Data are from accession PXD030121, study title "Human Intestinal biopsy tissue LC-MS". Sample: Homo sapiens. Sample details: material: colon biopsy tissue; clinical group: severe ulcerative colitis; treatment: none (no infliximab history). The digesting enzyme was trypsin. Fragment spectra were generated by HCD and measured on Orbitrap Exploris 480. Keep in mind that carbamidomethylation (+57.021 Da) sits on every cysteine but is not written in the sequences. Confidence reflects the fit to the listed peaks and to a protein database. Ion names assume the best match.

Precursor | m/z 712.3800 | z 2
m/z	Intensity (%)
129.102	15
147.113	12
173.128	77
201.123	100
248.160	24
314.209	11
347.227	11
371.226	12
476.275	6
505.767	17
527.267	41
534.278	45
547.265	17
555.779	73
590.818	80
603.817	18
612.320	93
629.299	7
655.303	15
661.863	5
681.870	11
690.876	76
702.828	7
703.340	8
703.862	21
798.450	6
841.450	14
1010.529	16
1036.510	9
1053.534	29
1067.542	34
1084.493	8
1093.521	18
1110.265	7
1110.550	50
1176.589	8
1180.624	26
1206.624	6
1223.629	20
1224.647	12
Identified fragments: 147.113 [y1 +K]; 248.160 [y2 +T]; 347.227 [y3 +V]; 476.275 [y4 +E]; 841.450 [y7 +GHK[Carbamyl]]; 1053.534 [y9 +PD]; 527.267 [y9++]; 1110.550 [y10 +G]; 555.779 [y10++]; 1223.629 [y11 +I]; 612.320 [y11++]; 661.863 [y12++ +V]; 201.123 [b2 +TV]; 314.209 [b3 +I]; 371.226 [b4 +G]; 1176.589 [b11]; 129.102 [y1-H2O]; 1036.510 [y9-NH3]; 1093.521 [y10-NH3]; 547.265 [y10-NH3++]; 1206.624 [y11-NH3]; 603.817 [y11-NH3++]; 173.128 [a2]; 703.862 [prec-NH3++]
Proposed peptide: TVIGPDGHK[Carbamyl]EVTK
Reliability: 0.80
Observed mass: 1422.745 Da